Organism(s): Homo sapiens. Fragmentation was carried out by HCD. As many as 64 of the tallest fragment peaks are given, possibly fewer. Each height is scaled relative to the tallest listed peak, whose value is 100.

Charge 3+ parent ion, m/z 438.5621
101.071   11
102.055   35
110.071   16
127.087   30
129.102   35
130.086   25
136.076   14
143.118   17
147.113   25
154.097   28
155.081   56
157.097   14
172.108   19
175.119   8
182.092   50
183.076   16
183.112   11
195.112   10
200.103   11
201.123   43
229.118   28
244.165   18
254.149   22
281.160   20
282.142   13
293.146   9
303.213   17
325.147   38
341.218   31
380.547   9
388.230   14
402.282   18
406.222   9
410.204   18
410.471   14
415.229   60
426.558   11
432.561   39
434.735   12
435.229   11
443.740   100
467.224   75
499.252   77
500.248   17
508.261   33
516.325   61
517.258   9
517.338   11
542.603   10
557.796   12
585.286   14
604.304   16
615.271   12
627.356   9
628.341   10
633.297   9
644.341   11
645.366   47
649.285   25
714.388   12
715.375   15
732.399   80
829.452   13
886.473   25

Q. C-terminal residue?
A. Lysine (K).

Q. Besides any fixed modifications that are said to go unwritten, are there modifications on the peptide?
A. No modifications to list.

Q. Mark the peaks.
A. 147.11 = y(1) +K; 303.21 = y(2) +R; 402.28 = y(3) +V; 516.33 = y(4) +N; 645.37 = y(5) +E; 732.40 = y(6) +S; 829.45 = y(7) +P; 415.23 = y(7)^2; 886.47 = y(8) +G; 443.74 = y(8)^2; 508.26 = y(9)^2 +E; 557.80 = y(10)^2 +V; 200.10 = b(2) +QA; 129.10 = y(1)-H2O; 130.09 = y(1)-NH3; 627.36 = y(5)-H2O; 628.34 = y(5)-NH3; 714.39 = y(6)-H2O; 715.38 = y(6)-NH3; 406.22 = y(7)-H2O^2; 434.74 = y(8)-H2O^2; 435.23 = y(8)-NH3^2; 499.25 = y(9)-H2O^2; 182.09 = b(2)-H2O; 183.08 = b(2)-NH3; 281.16 = b(3)-H2O; 282.14 = b(3)-NH3; 410.20 = b(4)-H2O; 467.22 = b(5)-H2O; 101.07 = a(1); 172.11 = a(2); 432.56 = p-H2O^3; 127.09 = internal GP-CO; 155.08 = internal GP; 201.12 = internal VE-CO; 229.12 = internal VE; 102.06 = Imm-E

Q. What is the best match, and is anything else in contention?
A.
1. QAVEGPSENVRK, 90%

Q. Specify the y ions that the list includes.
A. y1, y2, y3, y4, y5, y6, y7, y8, y9 and y10.

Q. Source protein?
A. Cytochrome b-c1 complex subunit 1, mitochondrial (UQCRC1, P31930), residues 199 to 210.

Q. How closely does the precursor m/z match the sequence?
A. The calculated m/z equals 438.5651; accordingly, the error equals -6.9 ppm.

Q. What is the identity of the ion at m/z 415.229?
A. The ion at m/z 415.229 is y(7)^2, corresponding to the last 7 residues (PSENVRK), charge 2+.